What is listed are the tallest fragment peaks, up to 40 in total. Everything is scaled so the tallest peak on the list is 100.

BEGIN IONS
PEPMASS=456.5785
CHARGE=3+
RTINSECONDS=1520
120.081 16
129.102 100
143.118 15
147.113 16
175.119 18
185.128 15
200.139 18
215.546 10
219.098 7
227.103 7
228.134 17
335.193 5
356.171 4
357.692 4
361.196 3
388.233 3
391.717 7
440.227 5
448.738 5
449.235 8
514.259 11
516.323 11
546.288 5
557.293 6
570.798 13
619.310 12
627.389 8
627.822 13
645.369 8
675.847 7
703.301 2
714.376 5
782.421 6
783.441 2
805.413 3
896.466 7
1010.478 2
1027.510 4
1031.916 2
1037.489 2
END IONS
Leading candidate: INIMNHEKVNR
Estimated confidence: near certain
PTMs: none
Calculated mass: 1366.7140 Da
Explained intensity: 39%
Backbone bonds with an ion: 9 of 10
From protein: Ribosomal biogenesis factor (Rbis, Q0VG62)
Organism: Mus musculus
Measured neutral mass: 1366.714 Da
Stretches of unproven order: V9-N10
Labelled peaks:
a2: 200.139
y1: 175.119
b2: 228.134
y9++: 570.798
y10++: 627.822
y10-NH3++: 619.310
y8++: 514.259
y4: 516.323
y5: 645.369
y7: 896.466
y6++: 391.717
y6: 782.421
y7++: 448.738
y7-NH3++: 440.227
y8: 1027.510
y3: 388.233
y8-NH3: 1010.478

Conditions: The sample is from Mus musculus. Sample conditions: material: nuclear extract; extract: GFP-trap immunoprecipitate. Proteins were digested with trypsin. Fragment spectra were generated by HCD and measured on Q Exactive HF-X.